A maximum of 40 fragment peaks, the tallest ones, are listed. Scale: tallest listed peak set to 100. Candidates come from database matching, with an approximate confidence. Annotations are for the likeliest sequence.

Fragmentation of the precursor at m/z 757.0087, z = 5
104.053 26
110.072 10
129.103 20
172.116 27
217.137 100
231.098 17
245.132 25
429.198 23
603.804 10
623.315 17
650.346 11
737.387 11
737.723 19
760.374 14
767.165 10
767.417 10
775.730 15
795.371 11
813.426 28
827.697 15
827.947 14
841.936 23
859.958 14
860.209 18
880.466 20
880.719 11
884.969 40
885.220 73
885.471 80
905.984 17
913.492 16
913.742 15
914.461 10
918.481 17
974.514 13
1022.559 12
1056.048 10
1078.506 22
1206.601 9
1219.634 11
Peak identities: 623.315: y5, 760.374: y6, 1078.506: y9, 1206.601: y10, 603.804: y10^2, 841.936: y14^2, 905.984: y15^2, 974.514: y16^2, 1056.048: y17^2, 737.387: y18^3, 775.730: y19^3, 1219.634: y20^2, 813.426: y20^3, 245.132: b2, 217.137: a2, 231.098: TE internal, 104.053: imm. M, 110.072: imm. H, 737.723: y18^3 M+1
Peptide call: MLTELEKALNSIIDVYHKYSLIKGNFHAVYRD (good, 90%)
PTMs: none; Chemical formula: C173H270N44O49S; Monoisotopic mass: 3779.9709 Da; Precursor error: +9.6 ppm; Share of listed intensity explained: 46%; Bond coverage: 12 of 31; From protein: Protein S100-A8 (S100A8, P05109); Protein positions: 1-32; Neutral mass: 3780.007 Da; Residues the ladder does not order: M1-L2, T3-I12, Y19-I22, G24-F26, A28-D32

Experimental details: The sample analysed here came from Homo sapiens. Conditions of this sample: material: stimulated saliva; extract: LysC and trypsin digest; method: nano-LC C18 reversed phase, Q Exactive HF, top12 DDA HCD. Dissociation method: HCD.